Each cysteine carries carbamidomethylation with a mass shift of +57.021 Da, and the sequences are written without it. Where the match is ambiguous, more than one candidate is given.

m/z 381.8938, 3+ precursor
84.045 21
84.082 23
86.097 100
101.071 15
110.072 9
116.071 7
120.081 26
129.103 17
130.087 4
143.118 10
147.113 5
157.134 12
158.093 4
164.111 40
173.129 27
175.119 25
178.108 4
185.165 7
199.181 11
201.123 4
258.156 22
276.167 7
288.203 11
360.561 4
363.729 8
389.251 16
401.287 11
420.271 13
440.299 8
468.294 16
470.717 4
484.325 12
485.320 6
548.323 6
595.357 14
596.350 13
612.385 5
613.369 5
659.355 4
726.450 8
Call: RTPLQM(ox)LLR (confidence 99%)
PTMs: oxidation on M6
Chemical formula: C49H90N16O13S
Mass error: +0.2 ppm
Bonds covered: 7 of 8
Neutral mass: 1142.660 Da
Residues whose order the peaks leave open: R1-T2
What each peak is: {"y_1": 175.119, "y_2": 288.203, "y_3": 401.287, "y_4": 548.323, "b_2": 258.156, "b_3^2+": 178.108, "b_4": 468.294, "b_5": 596.350, "y_1-17": 158.093, "y_4-64": 484.325, "y_5-64": 612.385, "y_5-17": 659.355, "a_4": 440.299, "precursor-64^3+": 360.561, "imm Q-17": 84.045, "imm L/I": 86.097, "imm Q": 101.071}

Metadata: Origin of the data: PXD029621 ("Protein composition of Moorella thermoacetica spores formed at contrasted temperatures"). The sample was prepared from Moorella thermoacetica ATCC 39073. Recorded for this sample: strain: ATCC 39073; material: spores; treatment: sporulation at 55 °C; medium: meat liver agar; extract: total spore protein extract. Digested with trypsin. Instrument: Exactive Plus; fragmentation: HCD.